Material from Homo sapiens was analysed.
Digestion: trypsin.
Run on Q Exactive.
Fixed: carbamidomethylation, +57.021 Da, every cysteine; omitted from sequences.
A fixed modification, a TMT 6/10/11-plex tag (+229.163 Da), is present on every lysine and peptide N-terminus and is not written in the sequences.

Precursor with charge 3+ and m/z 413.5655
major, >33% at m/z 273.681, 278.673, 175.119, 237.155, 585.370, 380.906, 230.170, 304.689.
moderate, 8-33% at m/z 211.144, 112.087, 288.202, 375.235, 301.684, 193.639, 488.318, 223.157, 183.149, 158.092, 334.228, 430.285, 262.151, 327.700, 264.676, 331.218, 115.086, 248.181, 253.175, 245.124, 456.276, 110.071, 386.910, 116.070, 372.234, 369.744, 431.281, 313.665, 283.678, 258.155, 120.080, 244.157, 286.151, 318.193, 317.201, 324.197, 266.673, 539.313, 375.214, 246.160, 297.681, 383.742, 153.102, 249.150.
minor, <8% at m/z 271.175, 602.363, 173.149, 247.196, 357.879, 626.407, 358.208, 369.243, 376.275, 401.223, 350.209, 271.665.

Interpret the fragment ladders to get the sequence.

A precursor at m/z 413.5655 with charge 3+ means a neutral mass of 1237.675 Da.

y series, reading in from the C-terminus, initial value water plus a proton (19.018):
y1 175.119: +156.101 = R
y2 262.151: +87.032 = S
y3 375.235: +113.084 = L/I
y4 488.318: +113.083 = L/I
y5 585.370: +97.052 = P
MH+ - last y ion: 653.31 = a gap, not read here

Sequence with mass gaps: <gap 653.31>PLLSR. Mass does not tell L from I, so L stands for either.

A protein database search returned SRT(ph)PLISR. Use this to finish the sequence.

Gap 653.31 -> (tmt)-SRT(ph) (653.310)
Calculated mass 1237.675 Da; observed 1237.675 Da.

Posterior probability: 0.99
Fragment assignments:
- y1, 175.119
- y2, 262.151
- y3, 375.235
- y4, 488.318
- y5, 585.370
- b1, 317.201
- b2++, 237.155
- y1-NH3, 158.092
- y2-NH3, 245.124
- y3-NH3, 358.208
- b2-NH3, 456.276
- b3-H3PO4++, 278.673
- b5-H3PO4++, 383.742
- precursor-H3PO4+++, 380.906
- immonium R-NH3, 112.087
- whole tag, 230.170